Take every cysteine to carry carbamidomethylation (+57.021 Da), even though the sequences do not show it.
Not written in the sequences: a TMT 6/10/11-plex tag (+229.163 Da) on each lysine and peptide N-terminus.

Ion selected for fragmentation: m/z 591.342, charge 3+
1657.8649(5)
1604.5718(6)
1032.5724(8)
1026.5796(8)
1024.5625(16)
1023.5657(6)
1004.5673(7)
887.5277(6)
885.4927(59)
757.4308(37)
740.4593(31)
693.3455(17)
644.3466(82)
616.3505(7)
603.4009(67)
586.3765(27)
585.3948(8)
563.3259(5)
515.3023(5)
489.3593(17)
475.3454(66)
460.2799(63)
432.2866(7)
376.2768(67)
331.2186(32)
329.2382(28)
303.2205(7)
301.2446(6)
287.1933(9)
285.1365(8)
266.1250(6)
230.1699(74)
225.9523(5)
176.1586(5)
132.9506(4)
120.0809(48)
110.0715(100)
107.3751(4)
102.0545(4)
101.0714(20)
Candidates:
1) TPSEIQFHQVK (prob. 99%)
Modified residues: only the fixed ones; Calculated monoisotopic mass: 1771.0034 Da; Cleavages seen: 9 of 10; From protein: Mitogen-activated protein kinase kinase kinase kinase 2 (MAP4K2, Q12851); Position in protein: 326-336; Stretches of unproven order: P2-S3
Marked peaks:
y1 +K 376.2768
y2 +V 475.3454
y3 +Q 603.4009
y4 +H 740.4593
y5 +F 887.5277
b1 +T 331.2186
b3 +PS 515.3023
b4 +E 644.3466
b5 +I 757.4308
b6 +Q 885.4927
b7 +F 1032.5724
y3-H2O 585.3948
y3-NH3 586.3765
a1 303.2205
a4 616.3505
a7 1004.5673
int(HQ) 266.1250
int(FH) 285.1365
imm(Q) 101.0714
imm(E) 102.0545
imm(H) 110.0715
imm(F) 120.0809
cleaved tag 230.1699

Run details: Sample species: Homo sapiens. Experimental condition: material: lysate mix of HEK293, K-562, HepG2 cells and placenta; method: kinobeads pull-down, TMT labelled. Protease for the digest: trypsin.